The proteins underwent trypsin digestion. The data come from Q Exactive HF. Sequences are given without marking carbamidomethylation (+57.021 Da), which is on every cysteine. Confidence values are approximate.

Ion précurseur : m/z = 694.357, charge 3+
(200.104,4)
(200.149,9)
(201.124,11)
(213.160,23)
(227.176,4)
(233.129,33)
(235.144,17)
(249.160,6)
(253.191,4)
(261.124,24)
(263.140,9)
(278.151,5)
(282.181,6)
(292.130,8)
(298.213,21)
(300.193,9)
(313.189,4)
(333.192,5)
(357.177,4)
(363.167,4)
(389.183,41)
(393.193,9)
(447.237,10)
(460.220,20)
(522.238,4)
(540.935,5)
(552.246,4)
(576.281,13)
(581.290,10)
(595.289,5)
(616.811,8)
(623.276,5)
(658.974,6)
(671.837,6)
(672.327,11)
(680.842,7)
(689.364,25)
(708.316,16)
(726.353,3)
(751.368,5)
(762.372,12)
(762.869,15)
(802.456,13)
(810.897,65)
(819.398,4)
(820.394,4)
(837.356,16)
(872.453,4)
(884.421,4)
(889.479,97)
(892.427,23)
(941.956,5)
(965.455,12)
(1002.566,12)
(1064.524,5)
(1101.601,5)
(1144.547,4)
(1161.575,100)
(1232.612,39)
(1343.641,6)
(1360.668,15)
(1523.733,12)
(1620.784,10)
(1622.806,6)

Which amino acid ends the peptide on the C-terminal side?
Arginine, R.

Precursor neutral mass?
2080.049 Da. Working: subtract the proton mass 1.00728 from the m/z, then multiply by 3.

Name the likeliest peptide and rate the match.
VVVYPYQAPVKEWESMR 0.99

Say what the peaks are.
1161.575 = y9, 810.897 = y13^2, 389.183 = PYQ internal, 1232.612 = y10, 233.129 = YP-28 internal, 261.124 = YP internal, 892.427 = y14^2, 298.213 = b3, 460.220 = PYQA internal, 235.144 = VY-28 internal, 837.356 = y6, 708.316 = y5, 1360.668 = y11, 762.869 = y12^2 M+1, 965.455 = y7, 762.372 = y12^2, 1523.733 = y12, 672.327 = y11-17^2, 1620.784 = y13, 581.290 = y9^2, 393.193 = y3, 263.140 = VY internal, 292.130 = YQ internal, 616.811 = y10^2, 680.842 = y11^2, 1343.641 = y11-17, 671.837 = y11-18^2, 941.956 = y15^2, 1064.524 = y8, 595.289 = y14^3, 522.238 = y4, 1144.547 = y9-17, 552.246 = YPYQ internal, 200.104 = QA internal, 363.167 = YQA internal